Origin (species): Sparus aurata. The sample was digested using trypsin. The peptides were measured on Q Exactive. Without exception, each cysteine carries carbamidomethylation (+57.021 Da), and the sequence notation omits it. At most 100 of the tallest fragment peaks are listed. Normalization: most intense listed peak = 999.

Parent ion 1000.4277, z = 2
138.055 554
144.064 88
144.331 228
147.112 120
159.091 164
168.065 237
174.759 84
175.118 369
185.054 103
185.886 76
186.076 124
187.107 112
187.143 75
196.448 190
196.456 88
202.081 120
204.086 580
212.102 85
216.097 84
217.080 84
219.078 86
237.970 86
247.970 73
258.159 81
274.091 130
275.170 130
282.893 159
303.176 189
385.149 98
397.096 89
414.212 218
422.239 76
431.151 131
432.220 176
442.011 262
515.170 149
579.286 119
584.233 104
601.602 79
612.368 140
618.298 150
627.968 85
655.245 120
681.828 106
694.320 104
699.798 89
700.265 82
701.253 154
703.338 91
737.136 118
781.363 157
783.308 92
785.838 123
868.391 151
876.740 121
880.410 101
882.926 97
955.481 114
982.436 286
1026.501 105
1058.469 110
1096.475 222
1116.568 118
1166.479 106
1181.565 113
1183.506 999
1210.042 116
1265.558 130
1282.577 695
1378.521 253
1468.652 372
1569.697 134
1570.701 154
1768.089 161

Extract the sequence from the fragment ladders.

Precursor at m/z 1000.4277 and 2+, hence neutral mass 1998.841 Da.

y ions in order from the C-terminus, measured from water plus a proton (19.018):
y1 175.118: +156.100 = R
y2 303.176: +128.058 = Q
y3 432.220: +129.044 = E
y4 618.298: +186.078 = W
y5 781.363: +163.065 = Y
y6 868.391: +87.028 = S
y7 982.436: +114.045 = N
y8 1096.475: +114.039 = N
y9 1183.506: +87.031 = S
y10 1282.577: +99.071 = V
y11 1468.652: +186.075 = W
y12 1569.697: +101.045 = T
From the final y ion to the whole peptide (MH+): 430.15 = an unresolved gap

From a start of one proton (1.007), the b ions read from the N-terminal end:
b2 202.081: +201.074 = possibly N + S (order not shown)
b4 431.151: +229.070 = possibly D + N (order not shown)

Combined: [gap 201.074][gap 229.070]TWVSNNSYWEQR. These steps give only the mass of each gap.

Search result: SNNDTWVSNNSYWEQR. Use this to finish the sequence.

Gap 201.074 -> SN (201.075)
Gap 229.070 -> ND (229.070)
Whole peptide: calculated 1998.846 Da, measured 1998.841.

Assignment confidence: 99%
Interpreted peaks:
m/z 175.12: y1
m/z 303.18: y2
m/z 432.22: y3
m/z 618.30: y4
m/z 781.36: y5
m/z 868.39: y6
m/z 982.44: y7
m/z 1096.48: y8
m/z 1183.51: y9
m/z 1282.58: y10
m/z 1468.65: y11
m/z 1569.70: y12
m/z 202.08: b2
m/z 431.15: b4
m/z 414.21: y3-18
m/z 1166.48: y9-17
m/z 1265.56: y10-17
m/z 185.05: b2-17
m/z 515.17: b5-17
m/z 700.27: b6-18
m/z 701.25: b6-17
m/z 187.11: int. VS
m/z 217.08: int. DT
m/z 159.09: imm W
m/z 1570.70: y12+i